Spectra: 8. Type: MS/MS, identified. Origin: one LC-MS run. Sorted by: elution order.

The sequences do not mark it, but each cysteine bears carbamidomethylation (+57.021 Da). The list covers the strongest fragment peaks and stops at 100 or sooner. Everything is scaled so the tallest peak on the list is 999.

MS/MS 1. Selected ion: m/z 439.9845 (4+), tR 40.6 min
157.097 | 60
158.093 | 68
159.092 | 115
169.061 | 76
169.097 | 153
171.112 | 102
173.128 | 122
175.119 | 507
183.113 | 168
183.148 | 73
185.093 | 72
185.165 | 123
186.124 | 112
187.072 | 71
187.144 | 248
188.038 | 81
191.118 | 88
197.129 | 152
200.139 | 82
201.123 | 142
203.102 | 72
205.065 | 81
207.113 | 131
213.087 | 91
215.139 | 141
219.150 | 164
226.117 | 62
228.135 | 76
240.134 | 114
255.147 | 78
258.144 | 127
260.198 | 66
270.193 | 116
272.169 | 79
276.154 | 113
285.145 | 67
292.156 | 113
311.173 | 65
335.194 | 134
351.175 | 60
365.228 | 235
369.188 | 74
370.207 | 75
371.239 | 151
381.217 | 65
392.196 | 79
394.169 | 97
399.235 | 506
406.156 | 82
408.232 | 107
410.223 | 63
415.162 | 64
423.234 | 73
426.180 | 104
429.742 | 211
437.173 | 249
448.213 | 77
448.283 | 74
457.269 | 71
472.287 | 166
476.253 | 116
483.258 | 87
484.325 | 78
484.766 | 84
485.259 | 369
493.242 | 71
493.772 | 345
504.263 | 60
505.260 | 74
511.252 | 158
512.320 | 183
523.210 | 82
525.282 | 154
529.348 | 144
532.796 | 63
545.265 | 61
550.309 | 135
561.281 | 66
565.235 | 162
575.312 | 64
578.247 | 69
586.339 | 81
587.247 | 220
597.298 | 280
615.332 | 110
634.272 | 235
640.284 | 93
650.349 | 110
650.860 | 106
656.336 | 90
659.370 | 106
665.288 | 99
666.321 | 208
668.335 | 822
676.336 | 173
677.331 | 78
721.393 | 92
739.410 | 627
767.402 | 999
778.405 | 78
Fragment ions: 175.119 (y1 +R), 472.287 (y4 +PLS), 365.228 (y6^2 +TR), 429.742 (y7^2 +E), 493.772 (y8^2 +Q), 550.309 (y9^2 +I), 410.223 (y10^3 +E), 187.072 (b2 +EG), 158.093 (y1-NH3), 228.135 (y4-NH3^2), 484.766 (y8-H2O^2), 485.259 (y8-NH3^2), 169.061 (b2-H2O), 511.252 (b5-H2O), 640.284 (b6-H2O)
Rank 1: EGDKVEIQETRPLSR - high, 99%
Chemical formula: C73H125N23O27 | Cleavages seen: 8 of 14 | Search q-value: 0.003 | Organism: Cupriavidus metallidurans | Order taken from the database: E1-G2, D3-V5, T10-R11, P12-S14

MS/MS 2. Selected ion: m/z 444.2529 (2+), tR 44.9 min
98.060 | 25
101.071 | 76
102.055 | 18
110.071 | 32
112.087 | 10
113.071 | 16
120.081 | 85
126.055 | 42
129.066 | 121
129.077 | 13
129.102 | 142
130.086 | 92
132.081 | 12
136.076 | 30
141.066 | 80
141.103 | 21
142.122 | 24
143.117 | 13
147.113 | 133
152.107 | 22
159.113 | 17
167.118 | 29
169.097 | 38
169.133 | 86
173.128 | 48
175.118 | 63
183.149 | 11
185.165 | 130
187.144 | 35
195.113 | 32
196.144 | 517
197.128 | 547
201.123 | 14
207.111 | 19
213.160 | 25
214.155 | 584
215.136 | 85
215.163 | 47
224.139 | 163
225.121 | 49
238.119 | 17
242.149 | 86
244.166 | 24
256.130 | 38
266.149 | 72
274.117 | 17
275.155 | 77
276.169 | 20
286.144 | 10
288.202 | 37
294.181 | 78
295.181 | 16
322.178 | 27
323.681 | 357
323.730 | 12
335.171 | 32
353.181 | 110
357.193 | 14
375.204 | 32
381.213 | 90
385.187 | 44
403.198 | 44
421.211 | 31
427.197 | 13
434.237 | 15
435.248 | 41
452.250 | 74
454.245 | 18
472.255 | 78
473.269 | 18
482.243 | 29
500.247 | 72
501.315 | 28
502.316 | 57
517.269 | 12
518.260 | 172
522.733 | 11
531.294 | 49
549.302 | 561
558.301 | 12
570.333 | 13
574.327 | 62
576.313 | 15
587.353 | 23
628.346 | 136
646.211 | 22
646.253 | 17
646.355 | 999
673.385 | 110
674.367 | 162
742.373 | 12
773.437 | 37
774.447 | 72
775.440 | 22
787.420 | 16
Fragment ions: 147.113 (y1 +K), 294.181 (y2 +F), 381.213 (y3 +S), 452.250 (y4 +A), 549.302 (y5 +P), 275.155 (y5^2), 646.355 (y6 +P), 323.681 (y6^2), 242.149 (b2 +QL), 129.102 (y1-H2O), 130.086 (y1-NH3), 276.169 (y2-H2O), 434.237 (y4-H2O), 531.294 (y5-H2O), 266.149 (y5-H2O^2), 628.346 (y6-H2O), 224.139 (b2-H2O), 225.121 (b2-NH3), 322.178 (b3-NH3), 576.313 (b6-H2O), 101.071 (a1), 214.155 (a2), 435.248 (precursor-H2O^2), 141.103 (internal PA-CO), 167.118 (internal PP-CO), 169.097 (internal PA), 195.113 (internal PP), 238.119 (internal PAS-H2O), 256.130 (internal PAS), 353.181 (internal PPAS), 403.198 (internal PASF), 500.247 (internal PPASF), 120.081 (F immonium)
Rank 1: QLPPASFK - high, 99%
Chemical formula: C42H66N10O11 | Cleavages seen: 6 of 7 | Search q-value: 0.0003 | Organism: Cupriavidus metallidurans | Order taken from the database: Q1-L2

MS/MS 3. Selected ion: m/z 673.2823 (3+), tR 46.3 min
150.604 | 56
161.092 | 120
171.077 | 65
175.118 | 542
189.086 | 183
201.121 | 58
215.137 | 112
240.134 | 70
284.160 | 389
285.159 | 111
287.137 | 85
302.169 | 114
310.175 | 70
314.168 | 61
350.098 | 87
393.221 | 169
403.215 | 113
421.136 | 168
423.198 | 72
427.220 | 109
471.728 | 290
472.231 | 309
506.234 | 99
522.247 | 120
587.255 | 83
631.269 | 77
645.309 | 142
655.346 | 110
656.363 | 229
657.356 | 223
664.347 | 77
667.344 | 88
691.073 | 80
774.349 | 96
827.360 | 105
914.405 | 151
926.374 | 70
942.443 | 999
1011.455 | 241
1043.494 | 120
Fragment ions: 310.175 (y2 +YK), 667.344 (y7), 827.360 (y8 +C), 914.405 (y9 +S), 1011.455 (y10 +P), 506.234 (y10^2), 350.098 (b3 +M[Oxidation]SD), 421.136 (b4 +A), 631.269 (b6 +PL), 522.247 (y5-NH3), 171.077 (b2-CH4SO)
Rank 1: M[Oxidation]SDAPLTDCPSCGAAGTYK - fairly high, 90%
Chemical formula: C81H128N22O32S3 | Cleavages seen: 8 of 18 | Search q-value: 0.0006 | Organism: Cupriavidus metallidurans | Order taken from the database: M1-D3, P5-L6, T7-C9, G13-T17, Y18-K19

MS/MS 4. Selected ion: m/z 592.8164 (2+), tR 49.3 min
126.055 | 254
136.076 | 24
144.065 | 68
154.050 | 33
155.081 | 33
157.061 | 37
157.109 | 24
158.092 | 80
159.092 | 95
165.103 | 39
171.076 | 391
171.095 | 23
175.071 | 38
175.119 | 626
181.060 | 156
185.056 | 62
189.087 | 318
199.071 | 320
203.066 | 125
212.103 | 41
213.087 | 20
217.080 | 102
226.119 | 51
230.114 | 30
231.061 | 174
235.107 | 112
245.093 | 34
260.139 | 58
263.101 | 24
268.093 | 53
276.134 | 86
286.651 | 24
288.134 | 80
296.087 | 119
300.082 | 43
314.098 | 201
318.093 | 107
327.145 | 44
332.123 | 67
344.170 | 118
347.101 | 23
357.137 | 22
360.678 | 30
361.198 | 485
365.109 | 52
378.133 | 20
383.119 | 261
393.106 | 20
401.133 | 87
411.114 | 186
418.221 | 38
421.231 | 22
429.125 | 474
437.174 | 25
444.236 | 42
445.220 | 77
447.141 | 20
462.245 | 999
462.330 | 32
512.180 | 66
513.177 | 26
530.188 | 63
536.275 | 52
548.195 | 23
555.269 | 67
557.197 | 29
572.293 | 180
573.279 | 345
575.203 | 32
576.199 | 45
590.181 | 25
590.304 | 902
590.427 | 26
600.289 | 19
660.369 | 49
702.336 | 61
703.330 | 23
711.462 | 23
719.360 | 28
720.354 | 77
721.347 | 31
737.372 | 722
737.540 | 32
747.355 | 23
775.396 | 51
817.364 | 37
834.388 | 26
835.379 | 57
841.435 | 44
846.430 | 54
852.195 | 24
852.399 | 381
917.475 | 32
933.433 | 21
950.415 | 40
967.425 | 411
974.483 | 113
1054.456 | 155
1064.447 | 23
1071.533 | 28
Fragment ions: 175.119 (y1 +R), 660.369 (y6), 775.396 (y7 +D), 846.430 (y8 +A), 917.475 (y9 +A), 974.483 (y10 +G), 1071.533 (y11 +P), 536.275 (y11^2), 157.109 (y1-H2O), 158.092 (y1-NH3)
Rank 1: IPGAADAATLER - fairly high, 90%
Chemical formula: C50H85N15O18 | Cleavages seen: 7 of 11 | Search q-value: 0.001 | Organism: Cupriavidus metallidurans | Order taken from the database: A7-E11
Further peaks fit a co-eluting peptide: ESDDFQTWR [z=2] - 217.080 (b2), 361.198 (y2), 462.245 (y3), 590.304 (y4), 737.372 (y5), 852.399 (y6), 967.425 (y7), 1054.456 (y8)

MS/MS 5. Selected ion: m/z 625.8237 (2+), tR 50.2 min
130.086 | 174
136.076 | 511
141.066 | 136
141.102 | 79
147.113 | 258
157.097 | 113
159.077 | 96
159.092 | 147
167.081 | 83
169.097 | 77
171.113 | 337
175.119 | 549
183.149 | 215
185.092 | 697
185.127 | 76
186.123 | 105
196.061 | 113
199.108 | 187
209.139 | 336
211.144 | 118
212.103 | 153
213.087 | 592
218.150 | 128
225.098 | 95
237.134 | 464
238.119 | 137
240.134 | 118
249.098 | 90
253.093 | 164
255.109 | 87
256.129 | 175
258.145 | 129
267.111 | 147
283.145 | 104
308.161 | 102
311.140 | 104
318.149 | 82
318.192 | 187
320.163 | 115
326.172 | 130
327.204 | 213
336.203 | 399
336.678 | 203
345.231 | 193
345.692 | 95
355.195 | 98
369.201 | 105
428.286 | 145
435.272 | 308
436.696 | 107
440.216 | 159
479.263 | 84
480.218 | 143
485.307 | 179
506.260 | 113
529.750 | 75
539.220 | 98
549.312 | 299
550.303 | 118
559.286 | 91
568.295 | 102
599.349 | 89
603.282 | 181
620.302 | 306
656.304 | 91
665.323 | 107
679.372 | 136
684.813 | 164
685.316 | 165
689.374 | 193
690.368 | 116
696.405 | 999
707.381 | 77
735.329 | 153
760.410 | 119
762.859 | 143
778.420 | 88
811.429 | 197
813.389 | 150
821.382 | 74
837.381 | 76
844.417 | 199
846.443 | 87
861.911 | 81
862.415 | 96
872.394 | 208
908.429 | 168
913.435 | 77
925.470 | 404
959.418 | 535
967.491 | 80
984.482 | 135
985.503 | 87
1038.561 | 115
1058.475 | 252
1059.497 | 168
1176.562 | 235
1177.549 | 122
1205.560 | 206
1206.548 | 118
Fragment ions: 147.113 (y1 +K), 218.150 (y2 +A), 428.286 (y4 +PL), 485.307 (y5 +G), 599.349 (y6 +N), 696.405 (y7 +P), 811.429 (y8 +D), 925.470 (y9 +N), 1038.561 (y10 +L), 213.087 (b2 +DP), 326.172 (b3 +L), 440.216 (b4 +N), 130.086 (y1-NH3), 679.372 (y7-NH3), 308.161 (b3-H2O), 185.092 (a2), 479.263 (internal PNGPL)
Rank 1: DPLNDPNGPLAK - high, 99%
Chemical formula: C54H87N15O19 | Cleavages seen: 9 of 11 | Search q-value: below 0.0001 | Organism: Cupriavidus metallidurans | Order taken from the database: D1-P2, P9-L10

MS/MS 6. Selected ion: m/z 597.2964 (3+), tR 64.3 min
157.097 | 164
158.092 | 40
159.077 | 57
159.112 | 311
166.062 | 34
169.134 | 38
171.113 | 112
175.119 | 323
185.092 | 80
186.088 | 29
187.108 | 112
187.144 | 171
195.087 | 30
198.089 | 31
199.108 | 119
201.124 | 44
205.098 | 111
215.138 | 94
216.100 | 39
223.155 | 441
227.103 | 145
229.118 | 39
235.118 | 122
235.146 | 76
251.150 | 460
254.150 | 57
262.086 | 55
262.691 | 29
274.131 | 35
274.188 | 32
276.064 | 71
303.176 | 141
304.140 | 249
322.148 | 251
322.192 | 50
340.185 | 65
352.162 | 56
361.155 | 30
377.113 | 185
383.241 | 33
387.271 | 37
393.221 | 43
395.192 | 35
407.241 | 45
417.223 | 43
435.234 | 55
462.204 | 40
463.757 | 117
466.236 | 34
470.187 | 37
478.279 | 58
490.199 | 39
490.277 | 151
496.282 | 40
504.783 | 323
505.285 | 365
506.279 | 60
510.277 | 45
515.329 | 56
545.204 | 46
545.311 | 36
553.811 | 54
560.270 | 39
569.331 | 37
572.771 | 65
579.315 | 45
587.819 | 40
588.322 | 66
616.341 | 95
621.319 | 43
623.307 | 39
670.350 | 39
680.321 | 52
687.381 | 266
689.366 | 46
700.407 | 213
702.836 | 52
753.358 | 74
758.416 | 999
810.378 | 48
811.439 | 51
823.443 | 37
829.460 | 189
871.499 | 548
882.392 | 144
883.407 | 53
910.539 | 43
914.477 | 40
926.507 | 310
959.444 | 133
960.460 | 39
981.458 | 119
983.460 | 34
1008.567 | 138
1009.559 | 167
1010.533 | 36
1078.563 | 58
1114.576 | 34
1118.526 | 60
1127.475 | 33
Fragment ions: 175.119 (y1 +R), 274.188 (y2 +V), 387.271 (y3 +L), 515.329 (y4 +Q), 322.192 (y5^2 +Q), 700.407 (y6 +G), 829.460 (y7 +E), 926.507 (y8 +P), 463.757 (y8^2), 1114.576 (y10 +ST), 187.108 (b2 +SV), 158.092 (y1-NH3), 811.439 (y7-H2O), 1009.559 (y9-H2O), 1010.533 (y9-NH3), 505.285 (y9-H2O^2), 545.204 (b5-H2O), 159.112 (a2), 361.155 (internal VTC), 377.113 (internal TCD), 490.199 (internal TCDI)
Rank 1: SVTCDISTPEGQQLVR - high, 99%
Chemical formula: C73H124N22O28S | Cleavages seen: 10 of 15 | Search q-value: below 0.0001 | Organism: Cupriavidus metallidurans | Order taken from the database: S1-V2, T3-I6, S7-T8
Further peaks fit a co-eluting peptide: GITINTAHVEYETANR [z=3] - 171.113 (b2), 753.358 (y6), 882.392 (y7), 981.458 (y8), 1118.526 (y9)

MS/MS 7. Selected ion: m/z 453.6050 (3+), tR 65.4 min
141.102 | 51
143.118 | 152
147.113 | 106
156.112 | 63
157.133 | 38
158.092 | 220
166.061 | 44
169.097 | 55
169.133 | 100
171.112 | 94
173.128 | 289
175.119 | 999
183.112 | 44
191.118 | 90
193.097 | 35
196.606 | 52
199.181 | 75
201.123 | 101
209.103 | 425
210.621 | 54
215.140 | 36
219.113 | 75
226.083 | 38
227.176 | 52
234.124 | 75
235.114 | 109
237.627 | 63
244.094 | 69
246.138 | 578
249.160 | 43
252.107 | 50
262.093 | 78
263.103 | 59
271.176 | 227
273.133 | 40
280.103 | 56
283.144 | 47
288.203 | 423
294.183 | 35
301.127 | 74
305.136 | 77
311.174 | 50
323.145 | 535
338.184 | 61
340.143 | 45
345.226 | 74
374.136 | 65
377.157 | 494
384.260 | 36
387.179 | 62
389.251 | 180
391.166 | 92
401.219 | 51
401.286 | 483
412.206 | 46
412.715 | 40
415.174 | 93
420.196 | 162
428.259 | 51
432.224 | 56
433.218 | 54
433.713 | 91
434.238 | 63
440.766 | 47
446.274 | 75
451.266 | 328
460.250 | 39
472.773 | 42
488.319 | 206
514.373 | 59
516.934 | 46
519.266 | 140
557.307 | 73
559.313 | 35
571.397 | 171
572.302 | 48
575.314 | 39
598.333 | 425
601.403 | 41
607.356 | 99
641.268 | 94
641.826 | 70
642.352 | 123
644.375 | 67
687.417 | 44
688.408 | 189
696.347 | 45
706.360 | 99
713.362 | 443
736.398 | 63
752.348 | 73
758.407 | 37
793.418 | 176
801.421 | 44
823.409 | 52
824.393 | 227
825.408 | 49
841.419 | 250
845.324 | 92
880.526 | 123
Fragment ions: 175.119 (y1 +R), 288.203 (y2 +L), 389.251 (y3 +T), 488.319 (y4 +V), 601.403 (y5 +I), 559.313 (y11^2), 572.302 (b6), 758.407 (b8 +VS), 158.092 (y1-NH3), 271.176 (y2-NH3)
Rank 1: KLEGSGVSIVTLR - high, 99%
Chemical formula: C59H107N17O19 | Cleavages seen: 7 of 12 | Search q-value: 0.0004 | Organism: Cupriavidus metallidurans | Order taken from the database: K1-L2, E3-G6, V7-S8

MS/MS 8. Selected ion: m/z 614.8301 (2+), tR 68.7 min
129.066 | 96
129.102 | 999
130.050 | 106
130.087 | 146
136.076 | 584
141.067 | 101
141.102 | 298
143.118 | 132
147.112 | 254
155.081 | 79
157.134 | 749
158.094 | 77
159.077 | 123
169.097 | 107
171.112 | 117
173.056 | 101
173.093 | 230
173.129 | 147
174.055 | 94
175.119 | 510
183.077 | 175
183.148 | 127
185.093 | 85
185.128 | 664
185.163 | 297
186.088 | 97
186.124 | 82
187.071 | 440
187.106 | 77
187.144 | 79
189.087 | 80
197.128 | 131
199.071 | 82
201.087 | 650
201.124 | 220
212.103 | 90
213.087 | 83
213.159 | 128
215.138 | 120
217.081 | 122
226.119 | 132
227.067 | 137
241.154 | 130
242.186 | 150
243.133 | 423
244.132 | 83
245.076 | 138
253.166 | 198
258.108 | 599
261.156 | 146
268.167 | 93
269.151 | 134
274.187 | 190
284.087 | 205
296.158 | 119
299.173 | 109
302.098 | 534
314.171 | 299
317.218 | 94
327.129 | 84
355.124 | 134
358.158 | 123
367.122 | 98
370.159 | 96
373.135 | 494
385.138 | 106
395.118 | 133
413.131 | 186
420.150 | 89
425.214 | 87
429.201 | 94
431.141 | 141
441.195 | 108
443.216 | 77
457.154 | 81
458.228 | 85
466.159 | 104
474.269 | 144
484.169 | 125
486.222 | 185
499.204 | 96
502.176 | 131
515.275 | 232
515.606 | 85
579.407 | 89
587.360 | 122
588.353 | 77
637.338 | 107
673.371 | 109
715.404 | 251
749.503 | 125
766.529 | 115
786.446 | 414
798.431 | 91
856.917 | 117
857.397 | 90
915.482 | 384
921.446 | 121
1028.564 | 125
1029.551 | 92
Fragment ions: 175.119 (y1 +R), 274.187 (y2 +V), 474.269 (y4 +AE), 587.360 (y5 +L), 715.404 (y6 +Q), 786.446 (y7 +A), 915.482 (y8 +E), 1028.564 (y9 +L), 201.087 (b2 +EA), 314.171 (b3 +L), 443.216 (b4 +E), 158.094 (y1-NH3), 183.077 (b2-H2O), 296.158 (b3-H2O), 173.093 (a2)
Rank 1: EALEAQLAEVR - high, 99%
Chemical formula: C52H89N15O19 | Cleavages seen: 8 of 10 | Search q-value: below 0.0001 | Organism: Cupriavidus metallidurans | Order taken from the database: E1-A2, A8-E9

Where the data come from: Taxon: Cupriavidus metallidurans CH34. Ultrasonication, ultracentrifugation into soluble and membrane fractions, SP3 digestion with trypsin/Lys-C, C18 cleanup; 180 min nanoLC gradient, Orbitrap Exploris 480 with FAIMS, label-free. Recorded for this sample: medium: Tris-buffered mineral salt medium with sodium gluconate. Enzyme: trypsin. Spectra from Orbitrap Exploris 480, fragmentation method HCD.